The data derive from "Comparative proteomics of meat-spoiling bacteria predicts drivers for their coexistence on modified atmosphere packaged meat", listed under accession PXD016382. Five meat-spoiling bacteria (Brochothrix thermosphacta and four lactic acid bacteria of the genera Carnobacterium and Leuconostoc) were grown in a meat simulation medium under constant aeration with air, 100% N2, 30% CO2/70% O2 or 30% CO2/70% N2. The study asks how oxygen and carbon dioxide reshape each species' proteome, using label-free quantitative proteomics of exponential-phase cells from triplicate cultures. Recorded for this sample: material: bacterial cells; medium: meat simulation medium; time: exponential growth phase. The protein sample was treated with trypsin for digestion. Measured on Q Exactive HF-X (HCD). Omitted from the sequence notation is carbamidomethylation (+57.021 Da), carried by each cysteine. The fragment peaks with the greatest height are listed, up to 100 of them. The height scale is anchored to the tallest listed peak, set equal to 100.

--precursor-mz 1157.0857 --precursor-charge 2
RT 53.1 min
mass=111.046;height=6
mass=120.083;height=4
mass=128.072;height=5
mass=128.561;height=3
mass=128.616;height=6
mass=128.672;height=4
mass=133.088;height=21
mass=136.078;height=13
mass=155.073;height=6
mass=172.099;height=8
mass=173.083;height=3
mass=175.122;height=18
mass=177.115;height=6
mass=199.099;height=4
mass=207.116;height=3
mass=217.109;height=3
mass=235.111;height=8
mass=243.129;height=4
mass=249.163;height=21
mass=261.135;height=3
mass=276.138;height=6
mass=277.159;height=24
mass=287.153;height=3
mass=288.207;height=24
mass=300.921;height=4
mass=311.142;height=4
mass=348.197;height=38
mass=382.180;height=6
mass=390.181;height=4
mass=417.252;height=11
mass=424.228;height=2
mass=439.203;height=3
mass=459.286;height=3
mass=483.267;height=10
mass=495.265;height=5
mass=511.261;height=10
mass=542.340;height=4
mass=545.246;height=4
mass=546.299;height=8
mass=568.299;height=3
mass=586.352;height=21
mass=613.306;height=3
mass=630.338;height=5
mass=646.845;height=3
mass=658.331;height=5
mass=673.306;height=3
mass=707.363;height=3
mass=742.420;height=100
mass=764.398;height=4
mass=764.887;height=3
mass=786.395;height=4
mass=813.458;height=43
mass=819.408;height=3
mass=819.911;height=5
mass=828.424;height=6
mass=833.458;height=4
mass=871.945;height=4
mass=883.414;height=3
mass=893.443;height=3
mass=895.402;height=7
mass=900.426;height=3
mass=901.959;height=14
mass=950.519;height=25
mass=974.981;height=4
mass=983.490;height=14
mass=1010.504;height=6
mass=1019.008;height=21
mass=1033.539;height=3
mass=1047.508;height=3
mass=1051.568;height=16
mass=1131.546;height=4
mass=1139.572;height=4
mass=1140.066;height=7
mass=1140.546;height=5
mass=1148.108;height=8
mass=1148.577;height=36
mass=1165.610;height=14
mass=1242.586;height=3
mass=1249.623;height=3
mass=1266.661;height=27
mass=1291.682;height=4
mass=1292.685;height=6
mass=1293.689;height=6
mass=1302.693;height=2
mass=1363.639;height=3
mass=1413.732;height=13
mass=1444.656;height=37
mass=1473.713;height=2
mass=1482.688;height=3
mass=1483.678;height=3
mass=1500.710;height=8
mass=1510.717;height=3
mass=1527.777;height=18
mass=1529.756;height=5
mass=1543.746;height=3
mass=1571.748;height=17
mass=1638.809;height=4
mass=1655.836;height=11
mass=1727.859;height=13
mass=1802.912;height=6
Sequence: YIAYFQNFTNTHAPVEELR
Assignment confidence: 0.99
Monoisotopic mass: 2312.1226 Da; Precursor error: +14.8 ppm; Explained intensity: 72%; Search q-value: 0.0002; Order not fixed by the main ion series: Y1-I2, P14-V15
Marked peaks:
  120.083 F immonium
  136.078 Y immonium
  175.122 y1
  207.116 int AY-28
  235.111 int AY
  249.163 a2
  276.138 int FQ
  277.159 b2
  288.207 y2
  311.142 int YF
  348.197 b3
  382.180 int AYF
  390.181 int FQN
  417.252 y3
  439.203 int YFQ
  483.267 a4
  495.265 int IAYF
  511.261 b4
  546.299 y4
  630.338 a5
  658.331 b5
  707.363 y12^2+
  742.420 y6
  764.398 y13^2+
  786.395 b6
  813.458 y7
  819.911 y14-17^2+
  828.424 y14^2+
  883.414 b7-17
  893.443 y15-17^2+
  901.959 y15^2+
  950.519 y8
  974.981 y16-17^2+
  983.490 y16^2+
  1010.504 y17-17^2+
  1019.008 y17^2+
  1047.508 b8
  1051.568 y9
  1148.577 prec-17^2+
  1165.610 y10
  1249.623 y11-17
  1266.661 y11
  1363.639 b11
  1413.732 y12
  1482.688 b12-18
  1483.678 b12-17
  1500.710 b12
  1527.777 y13
  1543.746 a13
  1571.748 b13
  1638.809 y14-17
  1655.836 y14
  1802.912 y15